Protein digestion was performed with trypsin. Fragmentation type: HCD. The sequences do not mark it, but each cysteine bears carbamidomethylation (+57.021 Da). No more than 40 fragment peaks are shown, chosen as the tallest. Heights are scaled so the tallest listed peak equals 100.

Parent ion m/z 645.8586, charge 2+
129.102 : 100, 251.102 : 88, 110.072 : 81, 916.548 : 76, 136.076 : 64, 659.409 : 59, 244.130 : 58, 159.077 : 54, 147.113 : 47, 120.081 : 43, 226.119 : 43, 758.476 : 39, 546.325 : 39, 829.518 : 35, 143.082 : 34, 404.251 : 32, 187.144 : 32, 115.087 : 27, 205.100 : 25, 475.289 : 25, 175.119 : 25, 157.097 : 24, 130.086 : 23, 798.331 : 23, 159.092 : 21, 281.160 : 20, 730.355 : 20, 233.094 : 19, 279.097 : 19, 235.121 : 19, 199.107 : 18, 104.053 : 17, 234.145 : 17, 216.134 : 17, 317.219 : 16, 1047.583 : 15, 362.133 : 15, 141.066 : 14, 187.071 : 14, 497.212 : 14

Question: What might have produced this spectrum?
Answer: AATMSAVLAASGIK, near certain, 99%

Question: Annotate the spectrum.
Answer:
147.113: y1
317.219: y3
404.251: y4
475.289: y5
546.325: y6
659.409: y7
758.476: y8
829.518: y9
916.548: y10
1047.583: y11
143.082: b2
244.130: b3
129.102: y1-H2O
130.086: y1-NH3
226.119: b3-H2O
115.087: a2
216.134: a3
141.066: internal-SA-H2O
159.077: internal-SA
205.100: internal-TM-CO
233.094: internal-TM
104.053: immonium M

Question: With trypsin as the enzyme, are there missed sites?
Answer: None.

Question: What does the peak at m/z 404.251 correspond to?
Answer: m/z 404.251 represents y4, namely the last 4 residues (SGIK), charge 1+.

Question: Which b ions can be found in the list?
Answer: b2 and b3.